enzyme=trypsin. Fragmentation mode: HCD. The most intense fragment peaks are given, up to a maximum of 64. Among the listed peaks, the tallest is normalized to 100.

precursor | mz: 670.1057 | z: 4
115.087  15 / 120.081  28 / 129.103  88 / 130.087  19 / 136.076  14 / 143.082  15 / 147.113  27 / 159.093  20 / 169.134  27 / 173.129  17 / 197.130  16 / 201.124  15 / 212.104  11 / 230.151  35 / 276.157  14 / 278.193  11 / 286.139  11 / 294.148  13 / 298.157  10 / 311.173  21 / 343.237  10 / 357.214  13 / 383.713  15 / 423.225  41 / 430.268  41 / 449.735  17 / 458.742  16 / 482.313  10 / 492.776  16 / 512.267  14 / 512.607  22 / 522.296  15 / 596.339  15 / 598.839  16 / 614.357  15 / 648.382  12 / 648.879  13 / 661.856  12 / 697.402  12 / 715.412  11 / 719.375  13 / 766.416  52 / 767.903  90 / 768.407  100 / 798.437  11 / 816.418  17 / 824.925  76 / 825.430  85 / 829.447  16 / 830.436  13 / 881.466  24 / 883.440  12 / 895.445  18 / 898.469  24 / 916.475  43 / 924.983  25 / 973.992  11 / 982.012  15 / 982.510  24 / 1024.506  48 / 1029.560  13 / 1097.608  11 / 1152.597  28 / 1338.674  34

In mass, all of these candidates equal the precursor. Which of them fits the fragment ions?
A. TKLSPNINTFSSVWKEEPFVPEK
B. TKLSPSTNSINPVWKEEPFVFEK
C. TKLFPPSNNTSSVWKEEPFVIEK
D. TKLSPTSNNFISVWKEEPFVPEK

Answer: B

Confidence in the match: almost certain, 99%
Ion assignments:
y12++ M+1	768.41
y12++	767.90
y1-H2O	129.10
y13++ M+1	825.43
y13++	824.93
y6	766.42
y8	1024.51
b9	916.48
y3	423.23
b4	430.27
b2	230.15
y10	1338.67
y9	1152.60
imm F	120.08
y1	147.11
PV-CO internal	169.13
y15++	924.98
y16++ M+1	982.51
b9-H2O	898.47
y14++	881.47
NPV internal	311.17
imm W	159.09
y1-NH3	130.09
LS-CO internal	173.13
b9-H2O++	449.74
y13-NH3++	816.42
b9++	458.74
PV internal	197.13
b8	829.45
y4	522.30
b6	614.36
y16++	982.01
y6++	383.71
LS internal	201.12
b6-H2O	596.34
y2	276.16
y12+++	512.27
y11++	719.38
b10	1029.56
b13-NH3++	661.86
PST internal	286.14
NP internal	212.10
b3	343.24